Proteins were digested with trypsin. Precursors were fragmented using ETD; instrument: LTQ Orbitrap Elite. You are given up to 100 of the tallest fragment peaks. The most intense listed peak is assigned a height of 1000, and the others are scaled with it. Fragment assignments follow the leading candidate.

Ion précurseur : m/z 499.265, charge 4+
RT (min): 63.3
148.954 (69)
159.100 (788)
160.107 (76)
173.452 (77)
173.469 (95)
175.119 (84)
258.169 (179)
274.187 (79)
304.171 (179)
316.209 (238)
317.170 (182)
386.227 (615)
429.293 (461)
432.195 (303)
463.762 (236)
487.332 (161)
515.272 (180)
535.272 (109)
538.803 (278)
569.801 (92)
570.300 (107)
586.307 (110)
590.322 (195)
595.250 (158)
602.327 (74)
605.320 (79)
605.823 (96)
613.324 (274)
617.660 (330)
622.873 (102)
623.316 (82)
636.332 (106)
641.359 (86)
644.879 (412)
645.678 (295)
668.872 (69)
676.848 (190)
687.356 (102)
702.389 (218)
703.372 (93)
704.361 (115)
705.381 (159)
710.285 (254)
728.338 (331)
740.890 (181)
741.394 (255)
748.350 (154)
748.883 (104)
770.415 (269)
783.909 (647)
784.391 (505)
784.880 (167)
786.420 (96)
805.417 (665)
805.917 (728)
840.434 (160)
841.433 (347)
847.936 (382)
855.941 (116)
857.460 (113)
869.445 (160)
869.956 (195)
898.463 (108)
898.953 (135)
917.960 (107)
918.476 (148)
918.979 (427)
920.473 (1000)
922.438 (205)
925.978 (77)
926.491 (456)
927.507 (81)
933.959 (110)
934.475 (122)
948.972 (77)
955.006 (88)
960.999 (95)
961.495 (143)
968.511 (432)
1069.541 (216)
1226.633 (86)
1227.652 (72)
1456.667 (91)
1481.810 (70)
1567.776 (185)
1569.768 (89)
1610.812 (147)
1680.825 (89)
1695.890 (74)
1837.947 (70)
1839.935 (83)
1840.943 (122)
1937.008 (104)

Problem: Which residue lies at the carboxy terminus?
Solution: Arginine, i.e. R.

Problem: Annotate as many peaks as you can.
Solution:
159.100  z1
160.107  c2
175.119  y1
258.169  z2
274.187  y2
316.209  c3
386.227  z3
429.293  c4
463.762  c8^2+
515.272  z4
535.272  z10^2+
569.801  c10^2+
570.300  c10^2+ isotope
586.307  z5
602.327  y5
605.320  c11^2+
605.823  c11^2+ isotope
613.324  z11^2+
636.332  z17^3+
687.356  z6
703.372  y6
705.381  c13^2+
740.890  c14^2+
741.394  c14^2+ isotope
770.415  c7
786.420  z7
805.417  c15^2+
805.917  c15^2+ isotope
840.434  z15^2+
857.460  z8
869.445  c16^2+
918.476  z16^2+
918.979  c17^2+
1069.541  z10
1567.776  z14+1

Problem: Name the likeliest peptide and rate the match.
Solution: AARLDPERDPAVTAEQVR (confidence 0.99)